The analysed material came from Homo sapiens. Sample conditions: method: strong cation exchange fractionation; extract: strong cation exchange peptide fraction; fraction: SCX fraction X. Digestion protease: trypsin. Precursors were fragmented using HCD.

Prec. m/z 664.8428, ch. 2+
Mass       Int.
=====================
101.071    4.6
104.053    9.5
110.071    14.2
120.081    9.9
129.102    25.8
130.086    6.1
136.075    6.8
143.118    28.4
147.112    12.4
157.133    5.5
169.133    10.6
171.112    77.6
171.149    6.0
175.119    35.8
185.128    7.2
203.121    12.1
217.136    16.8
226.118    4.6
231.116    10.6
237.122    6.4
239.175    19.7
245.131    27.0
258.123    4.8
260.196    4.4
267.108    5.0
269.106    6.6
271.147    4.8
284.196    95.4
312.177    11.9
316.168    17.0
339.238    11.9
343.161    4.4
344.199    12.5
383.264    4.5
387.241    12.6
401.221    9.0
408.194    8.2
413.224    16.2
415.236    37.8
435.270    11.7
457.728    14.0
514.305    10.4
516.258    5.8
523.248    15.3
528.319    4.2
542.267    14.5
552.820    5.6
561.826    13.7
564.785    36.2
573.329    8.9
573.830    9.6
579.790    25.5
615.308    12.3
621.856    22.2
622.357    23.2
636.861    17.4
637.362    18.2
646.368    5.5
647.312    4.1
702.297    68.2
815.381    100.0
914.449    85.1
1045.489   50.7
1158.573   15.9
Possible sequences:
1. VALMVLC(cam)ETHR | 99%
Modifications: carbamidomethylation on C7 | Calculated mass: 1327.6741 Da | Share of listed intensity explained: 71% | Bond coverage: 10 of 10 | From protein: Histone-lysine N-methyltransferase EHMT2 (EHMT2, Q96KQ7) | Species: Homo sapiens | Observed mass: 1327.671 Da
Assigned peaks: 104.05 -> imm(M), 110.07 -> imm(H), 143.12 -> a2, 157.13 -> internal AL-28, 171.11 -> b2, 175.12 -> y1, 185.13 -> internal AL, 203.12 -> internal MV-28, 217.14 -> internal LM-28, 231.12 -> internal MV, 245.13 -> internal LM, 284.20 -> b3, 312.18 -> y2, 316.17 -> internal ALM, 344.20 -> internal LMV, 387.24 -> a4, 408.19 -> y6^2, 413.22 -> y3, 415.24 -> b4, 457.73 -> y7^2, 514.31 -> b5, 523.25 -> y8^2, 542.27 -> y4, 579.79 -> y9^2, 615.31 -> y10^2, 702.30 -> y5, 815.38 -> y6, 914.45 -> y7, 1045.49 -> y8, 1158.57 -> y9